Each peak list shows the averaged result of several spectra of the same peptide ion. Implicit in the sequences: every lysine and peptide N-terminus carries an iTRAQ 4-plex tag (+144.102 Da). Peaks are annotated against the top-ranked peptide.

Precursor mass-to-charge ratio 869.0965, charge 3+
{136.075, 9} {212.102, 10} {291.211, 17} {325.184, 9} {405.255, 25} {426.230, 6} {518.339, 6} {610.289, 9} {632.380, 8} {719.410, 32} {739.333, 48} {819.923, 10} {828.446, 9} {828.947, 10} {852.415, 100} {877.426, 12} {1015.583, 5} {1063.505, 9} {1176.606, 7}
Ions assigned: y1 +K at 291.21 | y2 +N at 405.26 | y3 +I at 518.34 | y4 +N at 632.38 | y5 +S at 719.41 | y14^2 at 877.43 | b4 at 610.29 | b5 +E at 739.33 | b6 +I at 852.42 | b8 +PN at 1063.51 | b9 +L at 1176.61 | y14-H3PO4^2 at 828.45 | internal PN at 212.10 | internal IPN at 325.18 | internal PNLT at 426.23 | imm. Y at 136.08 | y14-H3PO4^2 isotope at 828.95
Best hit: TSYNEIPNLTNTNS[Phospho]ISNINK
Confidence: tentative, 60%
Alternative assignments: TSYNEIPNLTNT[Phospho]NSISNINK (speculative, 20%); TSYNEIPNLT[Phospho]NTNSISNINK (speculative, 15%)
The site of the modification is ambiguous.

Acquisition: This one is from Plasmodium falciparum. The data were collected using HCD fragmentation.